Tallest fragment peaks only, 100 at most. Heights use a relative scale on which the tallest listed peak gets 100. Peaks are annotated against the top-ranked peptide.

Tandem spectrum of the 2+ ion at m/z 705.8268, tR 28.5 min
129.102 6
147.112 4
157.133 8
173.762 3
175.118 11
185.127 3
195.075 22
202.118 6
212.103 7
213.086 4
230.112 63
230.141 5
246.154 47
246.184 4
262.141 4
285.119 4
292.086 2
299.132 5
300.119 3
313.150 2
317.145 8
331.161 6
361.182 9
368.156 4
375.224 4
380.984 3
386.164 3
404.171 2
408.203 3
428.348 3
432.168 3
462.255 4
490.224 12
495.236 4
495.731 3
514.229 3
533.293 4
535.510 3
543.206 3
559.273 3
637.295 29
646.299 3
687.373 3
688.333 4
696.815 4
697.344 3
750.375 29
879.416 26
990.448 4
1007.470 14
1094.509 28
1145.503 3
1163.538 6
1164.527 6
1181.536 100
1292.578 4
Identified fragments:
1181.536  y10
230.112  b2
246.154  y2
750.375  y6
637.295  y5
1094.509  y9
879.416  y7
1007.470  y8
490.224  y4
175.118  y1
361.182  y3
317.145  b3
212.103  b2-H2O
202.118  a2
1163.538  y10-H2O
299.132  b3-H2O
1292.578  y11-NH3
213.086  b2-NH3
696.815  precursor-H2O 2+
990.448  y8-NH3
495.236  y8-H2O 2+
646.299  y11-H2O 2+
495.731  y8-NH3 2+
432.168  internal-SSQE
386.164  b4-H2O
300.119  b3-NH3
514.229  b5-H2O
404.171  b4
Best candidate: TQSSQELFEDAR
Estimated confidence: confident, 99%
Molecular formula: C58H91N17O24
Error: -2.3 ppm
Explained intensity: 78%
Bond coverage: 10 of 11
Measured neutral mass: 1409.639 Da

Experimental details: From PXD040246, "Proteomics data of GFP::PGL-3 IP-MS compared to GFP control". Sample species: Caenorhabditis elegans. Protease for the digest: trypsin. Acquisition: HCD on Orbitrap Exploris 480.